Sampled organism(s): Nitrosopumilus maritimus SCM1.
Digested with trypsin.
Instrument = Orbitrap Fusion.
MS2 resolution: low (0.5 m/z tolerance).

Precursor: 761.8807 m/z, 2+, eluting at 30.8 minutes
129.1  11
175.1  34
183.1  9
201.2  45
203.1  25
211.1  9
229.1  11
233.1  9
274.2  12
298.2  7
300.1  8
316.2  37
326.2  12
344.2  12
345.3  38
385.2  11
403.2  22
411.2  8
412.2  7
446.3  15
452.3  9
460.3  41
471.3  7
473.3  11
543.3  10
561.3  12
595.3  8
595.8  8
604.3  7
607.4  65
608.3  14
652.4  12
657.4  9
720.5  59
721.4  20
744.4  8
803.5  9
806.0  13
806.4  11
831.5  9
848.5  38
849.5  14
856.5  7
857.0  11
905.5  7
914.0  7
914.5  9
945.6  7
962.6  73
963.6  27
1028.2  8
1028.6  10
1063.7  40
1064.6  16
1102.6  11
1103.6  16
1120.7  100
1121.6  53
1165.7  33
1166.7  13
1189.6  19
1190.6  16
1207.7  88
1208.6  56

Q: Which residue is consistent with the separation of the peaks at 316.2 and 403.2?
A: The spacing of 87.0 matches serine (S), whose residue mass is 87.0.

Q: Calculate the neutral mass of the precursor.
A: From (m/z − 1.00728) × 2 we get 1521.747 Da.

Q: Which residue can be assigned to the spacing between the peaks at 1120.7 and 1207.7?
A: The spacing of 87.0 matches serine (S), whose residue mass is 87.0.

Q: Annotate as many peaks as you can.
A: y1 or a2 (175.1), b2 (203.1), y2 (274.2), b3-H2O (298.2), b3 (316.2), y3 (345.3), b4-H2O (385.2), b4 (403.2), y4 or b5 (460.3), b6-H2O (543.3), b6 (561.3), y11^2 (604.3), y5 (607.4), y5+i (608.3), b7-H2O (657.4), y6 (720.5), y6+i (721.4), b8 (803.5), y7-NH3 (831.5), y7 (848.5), y7+i (849.5), y8-NH3 (945.6), y8 (962.6), y8+i (963.6), y9 (1063.7), y9+i (1064.6), y10-H2O (1102.6), y10-NH3 (1103.6), y10 (1120.7), y10+i (1121.6), y11-H2O (1189.6), y11-H2O+i (1190.6), y11 (1207.7), y11+i (1208.6)

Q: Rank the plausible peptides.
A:
* SDLSGTNQLFDAVR (prob. 99%)

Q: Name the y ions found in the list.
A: y2, y3, y5, y6, y7, y8, y9, y10 and y11.

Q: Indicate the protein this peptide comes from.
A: LAO/AO transport system ATPase (Nmar_0955, A9A2E0), residues 190 to 203.

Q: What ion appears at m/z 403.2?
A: m/z 403.2 is due to b4, that is, the first 4 residues (SDLS), charge 1+.